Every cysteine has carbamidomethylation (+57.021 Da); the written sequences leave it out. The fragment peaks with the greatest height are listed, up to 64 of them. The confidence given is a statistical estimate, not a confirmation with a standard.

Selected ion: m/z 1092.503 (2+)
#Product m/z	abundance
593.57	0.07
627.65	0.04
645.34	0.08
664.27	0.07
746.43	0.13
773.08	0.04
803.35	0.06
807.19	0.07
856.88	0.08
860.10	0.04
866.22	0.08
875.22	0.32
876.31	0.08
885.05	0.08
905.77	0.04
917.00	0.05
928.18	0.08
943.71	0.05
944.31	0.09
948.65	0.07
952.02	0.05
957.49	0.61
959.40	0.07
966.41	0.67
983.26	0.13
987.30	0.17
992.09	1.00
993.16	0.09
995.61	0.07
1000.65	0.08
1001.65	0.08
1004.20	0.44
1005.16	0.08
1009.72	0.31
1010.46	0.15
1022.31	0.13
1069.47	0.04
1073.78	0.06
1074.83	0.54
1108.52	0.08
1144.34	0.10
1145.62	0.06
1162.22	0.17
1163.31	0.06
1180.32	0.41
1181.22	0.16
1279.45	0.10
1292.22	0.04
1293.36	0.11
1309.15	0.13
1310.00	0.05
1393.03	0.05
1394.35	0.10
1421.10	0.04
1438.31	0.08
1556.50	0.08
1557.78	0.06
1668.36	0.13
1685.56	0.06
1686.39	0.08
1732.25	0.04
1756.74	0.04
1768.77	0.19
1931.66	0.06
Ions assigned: y5 645.34; y6 746.43; y7 875.22; y8 1022.31; y10 1180.32; y11 1279.45; y13 1556.50; y14 1685.56; y15 1756.74; y17(2+) 992.09; b9 1004.20; b11 1162.22; b13 1438.31; b16 1768.77; b17 1931.66; b17(2+) 966.41; b18(2+) 1009.72; b7-H2O 773.08; b9-NH3 987.30; b11-H2O 1144.34; b12-NH3 1292.22; b17-H2O(2+) 957.49; y7 iso1 876.31; b9 iso1 1005.16; y10 iso1 1181.22
Likeliest peptide: SNPEAEYNVSAFETKTYSF
Match confidence: 99%
Other possibilities: none in contention
Mods: none | From protein: UPF0298 protein C8U37_101231 (C8U37_101231, A0A2T5IRG8) | Neutral mass: 2182.991 Da | Residues the ladder does not order: S1-N2, P3-E4, Y7-N8, S10-A11, K15-T16

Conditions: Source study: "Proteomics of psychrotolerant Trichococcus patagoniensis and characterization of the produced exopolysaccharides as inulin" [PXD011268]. The sample was taken from Trichococcus patagoniensis. The sample: strain: DSM 18806T; material: cells; treatment: growth at 30 °C; extract: French press lysate, in-gel tryptic digest; fraction: gel slice d. Cleaved with trypsin. The peptide ions were fragmented by CID; the mass spectrometer was LTQ Orbitrap. The fragment scans are low resolution (about ±0.5 m/z).